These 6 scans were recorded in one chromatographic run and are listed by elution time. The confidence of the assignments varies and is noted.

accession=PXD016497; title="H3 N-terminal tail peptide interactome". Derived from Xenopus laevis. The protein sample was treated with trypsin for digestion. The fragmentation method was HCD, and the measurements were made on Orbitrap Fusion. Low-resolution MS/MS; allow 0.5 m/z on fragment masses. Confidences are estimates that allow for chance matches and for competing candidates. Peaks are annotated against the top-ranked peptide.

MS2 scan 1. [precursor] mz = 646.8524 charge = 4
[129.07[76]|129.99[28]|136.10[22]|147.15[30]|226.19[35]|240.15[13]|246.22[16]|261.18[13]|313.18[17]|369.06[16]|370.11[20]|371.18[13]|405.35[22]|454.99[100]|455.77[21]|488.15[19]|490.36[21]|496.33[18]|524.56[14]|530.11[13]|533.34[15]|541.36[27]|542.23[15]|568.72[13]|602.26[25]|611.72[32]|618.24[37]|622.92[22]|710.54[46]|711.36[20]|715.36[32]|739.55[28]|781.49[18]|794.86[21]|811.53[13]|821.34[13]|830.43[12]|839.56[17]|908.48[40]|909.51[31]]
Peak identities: no assignments
Peptide: no peptide assigned

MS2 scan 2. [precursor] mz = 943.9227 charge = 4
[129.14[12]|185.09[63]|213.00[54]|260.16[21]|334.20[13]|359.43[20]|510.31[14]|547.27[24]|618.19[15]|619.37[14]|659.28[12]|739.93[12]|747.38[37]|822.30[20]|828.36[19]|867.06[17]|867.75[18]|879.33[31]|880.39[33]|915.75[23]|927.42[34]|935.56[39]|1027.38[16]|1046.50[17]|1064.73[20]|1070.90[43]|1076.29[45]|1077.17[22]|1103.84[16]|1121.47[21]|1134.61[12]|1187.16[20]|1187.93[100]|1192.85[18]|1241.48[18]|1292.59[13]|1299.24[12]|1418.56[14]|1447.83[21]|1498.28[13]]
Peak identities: 260.16 y2 +LK | 547.27 y5 +SAE | 618.19 y6 +A | 747.38 y7 +E | 1046.50 y10 +NNA | 1418.56 y13 +QDE | 1076.29 y29+++ | 1187.16 y32+++ +MTT | 213.00 b2 +LV | 879.33 b8 | 1299.24 b23++ | 129.14 y1-H2O | 185.09 a2 | 1103.84 b20-H2O++ or y30-H2O+++ | 1241.48 b22++ or y22++
Peptide: LVMTTPHVSEPVHGENEHDDEQDENNAEASAELK selected as M+1
Estimated confidence: good
Theoretical neutral mass: 3770.6602 Da | Order not shown by the fragments: L1-V2, M3-T5, P6-V8, S9-E21, Q22-D23, N25-A27, S30-E32, L33-K34

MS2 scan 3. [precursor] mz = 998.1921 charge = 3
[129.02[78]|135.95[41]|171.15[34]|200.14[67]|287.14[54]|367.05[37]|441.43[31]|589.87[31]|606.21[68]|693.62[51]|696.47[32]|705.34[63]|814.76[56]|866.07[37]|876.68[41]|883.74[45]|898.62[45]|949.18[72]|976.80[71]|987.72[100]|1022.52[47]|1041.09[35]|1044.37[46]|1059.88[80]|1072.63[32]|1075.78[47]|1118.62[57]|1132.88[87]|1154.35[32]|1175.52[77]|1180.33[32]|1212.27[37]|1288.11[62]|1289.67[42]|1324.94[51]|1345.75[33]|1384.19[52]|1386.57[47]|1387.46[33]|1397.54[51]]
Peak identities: 606.21 y6 | 705.34 y7 +V | 1118.62 y11 | 1175.52 y12 +G | 1022.52 y20++ | 200.14 b2 +AQ | 287.14 b3 +S | 129.02 y1-H2O
Peptide: AQSLSFSQVQKPLSTTLGEGQVVGSTDVK selected as M+1
Estimated confidence: fair
Other possibilities: AQSLSFSQVQ[Deamidated]KPLSTTLGEGQVVGSTDVK, speculative

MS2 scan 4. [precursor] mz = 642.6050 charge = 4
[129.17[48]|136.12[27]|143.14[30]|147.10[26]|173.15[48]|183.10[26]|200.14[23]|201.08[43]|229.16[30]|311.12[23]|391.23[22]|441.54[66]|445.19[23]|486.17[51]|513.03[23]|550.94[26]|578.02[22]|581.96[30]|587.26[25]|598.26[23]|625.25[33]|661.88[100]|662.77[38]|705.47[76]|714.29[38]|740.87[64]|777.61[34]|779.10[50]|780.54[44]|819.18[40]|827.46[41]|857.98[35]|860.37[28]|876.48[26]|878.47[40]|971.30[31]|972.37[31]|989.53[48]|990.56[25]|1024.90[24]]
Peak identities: no assignments
Peptide: no reliable match

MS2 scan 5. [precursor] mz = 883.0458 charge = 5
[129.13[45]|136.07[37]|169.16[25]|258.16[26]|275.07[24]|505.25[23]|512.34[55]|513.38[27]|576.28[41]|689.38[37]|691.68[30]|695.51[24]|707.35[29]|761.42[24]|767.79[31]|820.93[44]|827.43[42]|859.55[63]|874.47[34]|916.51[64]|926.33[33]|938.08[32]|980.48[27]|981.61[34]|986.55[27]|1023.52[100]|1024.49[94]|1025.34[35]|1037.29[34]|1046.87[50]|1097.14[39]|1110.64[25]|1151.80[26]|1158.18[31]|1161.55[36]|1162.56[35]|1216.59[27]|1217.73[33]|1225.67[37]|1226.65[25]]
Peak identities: 275.07 y2 +QK | 505.25 y4 +MV | 576.28 y5 +A | 689.38 y6 +L | 874.47 y8 +NA | 859.55 y16++ | 981.61 y18++ +MI | 707.35 b6 | 1046.87 b18++ | 1097.14 b19++ +T | 1161.55 b20++ +Q | 1217.73 b32+++ | 129.13 y1-H2O | 258.16 y2-NH3 | 1216.59 b21-NH3++ or b21-H2O++
Peptide: QLHEQAMQFGQLLTHLDTTQQMIANSLKDNTNALAMVQK selected as M+1
Estimated confidence: tentative
Other possibilities: QLHEQAMQFGQLLTHLDTTQ[Deamidated]QMIANSLKDNTNALAMVQK, speculative; Q[Deamidated]LHEQAMQFGQLLTHLDTTQQMIANSLKDNTNALAMVQK, speculative
A deamidated peptide is hard to tell from a heavier isotope of the unmodified one.

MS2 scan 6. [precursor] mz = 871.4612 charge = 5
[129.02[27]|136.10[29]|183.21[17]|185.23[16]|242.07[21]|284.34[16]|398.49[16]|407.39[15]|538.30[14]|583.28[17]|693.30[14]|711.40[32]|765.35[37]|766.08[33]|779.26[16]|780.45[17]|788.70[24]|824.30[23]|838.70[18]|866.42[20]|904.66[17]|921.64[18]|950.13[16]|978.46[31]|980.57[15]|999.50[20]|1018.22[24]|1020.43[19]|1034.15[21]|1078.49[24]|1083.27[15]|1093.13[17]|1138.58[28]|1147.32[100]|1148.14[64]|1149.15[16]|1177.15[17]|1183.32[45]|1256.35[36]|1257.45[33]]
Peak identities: 284.34 y2 +HK | 980.57 y8 | 1147.32 y19++ | 765.35 y19+++ | 1183.32 y20++ +A | 1256.35 y21++ +F | 1078.49 y28+++ | 185.23 b2 +LA | 242.07 b3 +G | 711.40 b7 | 824.30 b8 +I | 129.02 y1-H2O | 1138.58 y19-H2O++ | 693.30 b7-H2O | 904.66 y15++ or b9-NH3 | 921.64 b9 or b18++ | 978.46 y25+++ or y16++ | 136.10 imm Y
Peptide: LAGLEQVIPSLGQNSGNYFAPIQ[Deamidated]FEERADKVDILEILHK
Estimated confidence: speculative
Other possibilities: LAGLEQVIPSLGQN[Deamidated]SGNYFAPIQFEERADKVDILEILHK, speculative; LAGLEQVIPSLGQNSGNYFAPIQFEER[Deamidated]ADKVDILEILHK, speculative; LAGLEQVIPSLGQNSGN[Deamidated]YFAPIQFEERADKVDILEILHK, speculative
These differ only in where the modification sits.